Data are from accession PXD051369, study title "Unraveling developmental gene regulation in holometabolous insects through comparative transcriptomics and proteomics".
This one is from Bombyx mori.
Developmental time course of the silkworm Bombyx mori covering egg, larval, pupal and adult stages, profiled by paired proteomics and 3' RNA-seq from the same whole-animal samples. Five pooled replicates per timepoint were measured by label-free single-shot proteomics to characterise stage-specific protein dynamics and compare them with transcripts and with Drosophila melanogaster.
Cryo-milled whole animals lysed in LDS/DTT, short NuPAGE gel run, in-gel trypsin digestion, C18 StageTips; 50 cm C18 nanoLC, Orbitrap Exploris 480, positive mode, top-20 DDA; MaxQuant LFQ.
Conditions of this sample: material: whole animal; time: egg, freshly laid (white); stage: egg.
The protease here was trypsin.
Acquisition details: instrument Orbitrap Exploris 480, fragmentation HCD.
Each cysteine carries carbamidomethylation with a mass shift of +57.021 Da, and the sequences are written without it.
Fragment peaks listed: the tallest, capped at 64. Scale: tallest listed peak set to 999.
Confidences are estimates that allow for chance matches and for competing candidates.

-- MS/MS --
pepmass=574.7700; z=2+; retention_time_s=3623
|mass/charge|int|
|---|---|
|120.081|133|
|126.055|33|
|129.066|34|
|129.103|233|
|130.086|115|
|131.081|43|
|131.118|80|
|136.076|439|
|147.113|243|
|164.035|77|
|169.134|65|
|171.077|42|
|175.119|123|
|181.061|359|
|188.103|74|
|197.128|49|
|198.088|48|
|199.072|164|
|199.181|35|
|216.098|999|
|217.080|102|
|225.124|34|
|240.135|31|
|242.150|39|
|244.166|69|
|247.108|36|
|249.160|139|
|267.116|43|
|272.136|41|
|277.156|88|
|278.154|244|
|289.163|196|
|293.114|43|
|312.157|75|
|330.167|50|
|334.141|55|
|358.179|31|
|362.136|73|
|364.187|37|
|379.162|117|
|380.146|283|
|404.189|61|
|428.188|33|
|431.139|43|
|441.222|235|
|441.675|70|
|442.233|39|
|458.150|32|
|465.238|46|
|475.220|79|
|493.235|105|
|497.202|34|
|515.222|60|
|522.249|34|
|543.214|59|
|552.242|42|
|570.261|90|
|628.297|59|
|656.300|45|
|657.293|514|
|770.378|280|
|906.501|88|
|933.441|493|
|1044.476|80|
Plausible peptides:
- SQYISEYMK (0.99)
Modified residues: none | Monoisotopic mass: 1147.5220 Da | Error: +3.0 ppm | Explained intensity: 67% | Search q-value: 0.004 | Neutral mass: 1147.525 Da | Peptide ends: one end was not made by the enzyme | Order not shown by the fragments: S1-Q2
Matched peaks:
b2: 216.098
y5: 657.293
y7: 933.441
immonium Y: 136.076
SEY internal: 380.146
y6: 770.378
y2: 278.154
y1: 147.113
y3: 441.222
y1-H2O: 129.103
b2-NH3: 199.072
YI-CO internal: 249.160
b3: 379.162
y1-NH3: 130.086
y4: 570.261
YI internal: 277.156
y8-NH3: 1044.476
b4-NH3: 475.220
ISE-H2O internal: 312.157
a2: 188.103
b3-NH3: 362.136
ISE internal: 330.167
b2-H2O: 198.088
EY internal: 293.114
YIS internal: 364.187
y8-H2O(2+): 522.249